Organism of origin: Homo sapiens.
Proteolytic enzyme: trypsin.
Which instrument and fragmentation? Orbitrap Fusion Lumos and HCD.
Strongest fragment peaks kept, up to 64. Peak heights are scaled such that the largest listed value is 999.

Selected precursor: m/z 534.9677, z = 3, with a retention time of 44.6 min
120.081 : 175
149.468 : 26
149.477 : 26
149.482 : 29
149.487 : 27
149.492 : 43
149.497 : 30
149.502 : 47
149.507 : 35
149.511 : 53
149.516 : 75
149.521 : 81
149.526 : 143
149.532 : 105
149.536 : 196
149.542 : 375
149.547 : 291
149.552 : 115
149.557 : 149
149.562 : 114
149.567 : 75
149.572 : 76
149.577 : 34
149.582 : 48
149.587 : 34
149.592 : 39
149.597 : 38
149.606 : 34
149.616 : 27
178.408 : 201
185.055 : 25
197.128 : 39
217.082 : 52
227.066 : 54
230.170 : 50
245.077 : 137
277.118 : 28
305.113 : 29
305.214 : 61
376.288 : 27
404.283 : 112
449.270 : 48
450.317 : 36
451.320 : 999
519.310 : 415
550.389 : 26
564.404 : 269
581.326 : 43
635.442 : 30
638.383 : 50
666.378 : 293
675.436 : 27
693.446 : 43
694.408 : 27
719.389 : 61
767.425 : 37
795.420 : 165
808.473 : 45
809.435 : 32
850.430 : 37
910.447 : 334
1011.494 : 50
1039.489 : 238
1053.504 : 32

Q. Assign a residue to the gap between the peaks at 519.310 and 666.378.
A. A residue mass of 147.068, that of phenylalanine (F), matches the observed gap of 147.068.

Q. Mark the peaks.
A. 451.320 y1 | 519.310 b2 | 910.447 b5 | 666.378 b3 | 564.404 y2 | 1039.489 b6 | 120.081 imm F | 795.420 b4 | 245.077 int ED | 404.283 b1 | 305.214 tag ion | 227.066 int ED-18 | 217.082 int ED-28 | 638.383 a3 | 1011.494 a6 | 808.473 y4 | 693.446 y3 | 767.425 a4 | 277.118 int FE | 675.436 y3-18 | 376.288 a1

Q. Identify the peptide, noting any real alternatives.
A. (tmtpro)-VDFEDEIK(tmtpro)
Confidence: 99%

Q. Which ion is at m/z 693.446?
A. The ion y3 gives the peak at m/z 693.446; it corresponds to the last 3 residues (EIK), charge 1+.

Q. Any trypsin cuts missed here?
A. No, none.

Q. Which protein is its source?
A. WD repeat-containing protein 48 (WDR48, Q8TAF3), residues 401 to 408.